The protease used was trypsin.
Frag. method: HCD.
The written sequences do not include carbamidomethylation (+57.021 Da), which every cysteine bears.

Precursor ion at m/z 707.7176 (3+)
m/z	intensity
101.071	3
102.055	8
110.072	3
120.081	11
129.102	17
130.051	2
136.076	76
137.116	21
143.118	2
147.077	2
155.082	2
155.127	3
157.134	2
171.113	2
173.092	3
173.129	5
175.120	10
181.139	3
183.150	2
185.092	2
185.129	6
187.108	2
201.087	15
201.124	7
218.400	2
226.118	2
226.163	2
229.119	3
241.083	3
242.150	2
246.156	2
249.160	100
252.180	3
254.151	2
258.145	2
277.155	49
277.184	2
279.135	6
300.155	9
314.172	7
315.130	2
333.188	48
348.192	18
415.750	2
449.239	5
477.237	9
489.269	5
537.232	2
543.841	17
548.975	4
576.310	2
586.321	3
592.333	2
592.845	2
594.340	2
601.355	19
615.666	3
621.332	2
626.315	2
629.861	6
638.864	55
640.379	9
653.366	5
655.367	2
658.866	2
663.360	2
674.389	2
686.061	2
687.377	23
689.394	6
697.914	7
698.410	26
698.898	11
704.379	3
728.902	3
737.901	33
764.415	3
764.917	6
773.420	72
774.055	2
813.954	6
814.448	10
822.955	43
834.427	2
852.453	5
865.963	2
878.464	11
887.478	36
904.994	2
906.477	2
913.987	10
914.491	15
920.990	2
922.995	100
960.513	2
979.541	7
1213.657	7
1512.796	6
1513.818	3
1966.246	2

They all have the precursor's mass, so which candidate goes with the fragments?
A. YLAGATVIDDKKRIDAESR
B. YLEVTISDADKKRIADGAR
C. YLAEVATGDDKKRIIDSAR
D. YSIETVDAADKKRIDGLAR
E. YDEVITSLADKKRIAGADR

C
Matching b and y ions: 7 for A, 6 for B, 19 for C, 3 for D and 3 for E.

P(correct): 0.99
What each peak is: imm. E (102.06); imm. Y (136.08); internal VA-CO (143.12); internal AT-H2O (155.08); internal LA-CO (157.13); internal VA (171.11); internal AT (173.09); y1+ (175.12); internal LA (185.13); internal AE (201.09); internal EV-CO (201.12); internal EV (229.12); y2+ (246.16); a2+ (249.16); b2+ (277.16); internal AEV (300.16); internal LAE (314.17); y3+ (333.19); b3+ (348.19); y7++ (415.75); a4+ (449.24); b4+ (477.24); y9++ (543.84); b5+ (576.31); y10-NH3++ (592.85); y10++ (601.36); y17+++ (615.67); y11++ (658.87); y6+ (674.39); y12++ (687.38); y13-H2O++ (728.90); y13++ (737.90); y14-H2O++ (764.42); y14-NH3++ (764.92); y14++ (773.42); y15-H2O++ (813.95); y15-NH3++ (814.45); y15++ (822.96); y16-H2O++ (878.46); y16++ (887.48); y17-H2O++ (913.99); y17-NH3++ (914.49); y17++ (923.00); y18++ (979.54)